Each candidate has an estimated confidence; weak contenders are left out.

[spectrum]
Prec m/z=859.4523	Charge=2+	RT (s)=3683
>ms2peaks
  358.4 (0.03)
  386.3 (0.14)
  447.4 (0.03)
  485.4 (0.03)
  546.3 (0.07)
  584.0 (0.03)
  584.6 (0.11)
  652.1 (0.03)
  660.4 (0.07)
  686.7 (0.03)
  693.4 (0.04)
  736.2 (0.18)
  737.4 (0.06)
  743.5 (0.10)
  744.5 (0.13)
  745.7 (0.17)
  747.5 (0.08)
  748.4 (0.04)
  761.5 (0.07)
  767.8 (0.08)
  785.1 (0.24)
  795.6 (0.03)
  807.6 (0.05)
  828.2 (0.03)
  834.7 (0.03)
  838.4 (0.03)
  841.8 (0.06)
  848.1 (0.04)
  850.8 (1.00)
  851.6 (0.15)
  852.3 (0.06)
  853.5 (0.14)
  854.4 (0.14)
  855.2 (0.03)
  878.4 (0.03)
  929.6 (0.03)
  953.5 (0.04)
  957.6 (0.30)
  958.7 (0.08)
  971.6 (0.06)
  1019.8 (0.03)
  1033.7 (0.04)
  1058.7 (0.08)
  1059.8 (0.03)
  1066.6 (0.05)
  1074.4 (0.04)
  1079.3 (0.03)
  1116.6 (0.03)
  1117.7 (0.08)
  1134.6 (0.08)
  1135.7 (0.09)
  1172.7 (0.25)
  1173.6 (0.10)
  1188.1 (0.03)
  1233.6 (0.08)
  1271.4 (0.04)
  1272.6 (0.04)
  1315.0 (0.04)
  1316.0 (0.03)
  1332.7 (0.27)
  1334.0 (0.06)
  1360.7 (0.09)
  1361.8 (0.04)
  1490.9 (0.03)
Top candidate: LADFVNTPLYVVHVM 99%
PTMs: none; Formula: C81H124N18O21S; Calculated monoisotopic mass: 1716.8909 Da; Mass error: -0.5 ppm; Matched intensity: 62%; Specificity: one end was not made by the enzyme; Order not fixed by the main ion series: L1-F4, P8-L9, H13-V14
What each peak is: 386.3: y3+, 485.4: y4+, 584.6: y5+, 747.5: y6+, 957.6: y8+, 1058.7: y9+, 1172.7: y10+, 447.4: b4+, 546.3: b5+, 660.4: b6+, 761.5: b7+, 971.6: b9+, 1134.6: b10+, 1233.6: b11+, 1332.7: b12+, 785.1: b14++, 743.5: b7-H2O+, 744.5: b7-NH3+, 953.5: b9-H2O+, 1116.6: b10-H2O+, 1117.7: b10-NH3+, 850.8: prec-H2O++, 748.4: y6+ iso1, 958.7: y8+ iso1, 1059.8: y9+ iso1, 1173.6: y10+ iso1

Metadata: Digest: trypsin. Measurements were performed with LTQ Orbitrap as the instrument. Expect fragment mass errors of up to 0.5 m/z.